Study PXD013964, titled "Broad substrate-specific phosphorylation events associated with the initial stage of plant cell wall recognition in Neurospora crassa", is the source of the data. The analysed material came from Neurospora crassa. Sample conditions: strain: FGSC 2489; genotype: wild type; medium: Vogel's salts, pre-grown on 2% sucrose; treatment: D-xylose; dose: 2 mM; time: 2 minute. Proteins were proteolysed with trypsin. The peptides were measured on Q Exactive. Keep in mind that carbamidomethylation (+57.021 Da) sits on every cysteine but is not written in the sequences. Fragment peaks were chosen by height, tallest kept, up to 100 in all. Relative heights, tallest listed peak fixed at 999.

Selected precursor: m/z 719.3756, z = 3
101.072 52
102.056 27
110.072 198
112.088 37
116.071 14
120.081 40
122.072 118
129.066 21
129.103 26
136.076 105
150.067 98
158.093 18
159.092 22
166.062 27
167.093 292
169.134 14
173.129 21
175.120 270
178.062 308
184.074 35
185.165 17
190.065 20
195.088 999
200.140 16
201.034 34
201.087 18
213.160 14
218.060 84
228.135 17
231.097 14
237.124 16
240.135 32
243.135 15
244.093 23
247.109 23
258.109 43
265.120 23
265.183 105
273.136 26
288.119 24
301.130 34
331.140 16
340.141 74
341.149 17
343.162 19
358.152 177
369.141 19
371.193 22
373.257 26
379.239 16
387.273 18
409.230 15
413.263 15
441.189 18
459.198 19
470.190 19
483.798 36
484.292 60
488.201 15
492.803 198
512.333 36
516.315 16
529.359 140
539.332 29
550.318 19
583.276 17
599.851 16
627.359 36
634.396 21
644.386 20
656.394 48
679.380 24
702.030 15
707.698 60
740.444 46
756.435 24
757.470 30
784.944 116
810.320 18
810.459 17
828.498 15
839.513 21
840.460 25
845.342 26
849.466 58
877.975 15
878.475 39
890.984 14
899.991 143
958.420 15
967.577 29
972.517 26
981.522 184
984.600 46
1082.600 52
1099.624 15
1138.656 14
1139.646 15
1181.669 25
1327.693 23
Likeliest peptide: GHYTEGAELVDQVLDVVRR
Conf.: secure, 99%
Modified residues: none | Elemental formula: C93H150N28O31 | Mass error: +1.3 ppm | Intensity explained: 76% | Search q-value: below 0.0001 | Species: Neurospora crassa | Residues the ladder does not order: G1-H2, A7-E8, Q12-V13, V16-R18
Marked peaks: 101.072 = imm Q, 102.056 = imm E, 110.072 = imm H, 112.088 = imm R-NH3, 129.066 = GA internal, 136.076 = imm Y, 158.093 = y1-NH3, 167.093 = a2, 175.120 = y1, 185.165 = LV-CO internal, 195.088 = b2, 200.140 = QV-CO internal, 201.087 = AE internal, 213.160 = LV internal, 228.135 = QV internal, 231.097 = TE internal, 237.124 = YT-CO internal, 243.135 = EL internal, 244.093 = DQ internal, 247.109 = YT-H2O internal, 258.109 = EGA internal, 265.120 = YT internal, 265.183 = y4 2+, 273.136 = HY-CO internal, 288.119 = TEG internal, 301.130 = HY internal, 340.141 = b3-H2O, 343.162 = VDQ internal, 358.152 = b3, 371.193 = GAEL internal, 379.239 = y6 2+, 413.263 = y3-NH3, 441.189 = b4-H2O, 459.198 = b4, 483.798 = y8-H2O 2+, 484.292 = y8-NH3 2+, 492.803 = y8 2+, 512.333 = y4-NH3, 529.359 = y4, 550.318 = y9 2+, 599.851 = y10 2+, 627.359 = y5-NH3, 644.386 = y5, 656.394 = y11 2+, 740.444 = y6-NH3, 756.435 = y13 2+, 757.470 = y6, 784.944 = y14 2+, 839.513 = y7-NH3, 840.460 = y15-H2O 2+, 845.342 = b8, 849.466 = y15 2+, 890.984 = y16-H2O 2+, 899.991 = y16 2+, 967.577 = y8-NH3, 972.517 = y17-H2O 2+, 981.522 = y17 2+, 984.600 = y8, 1082.600 = y9-NH3, 1099.624 = y9, 1181.669 = y10-NH3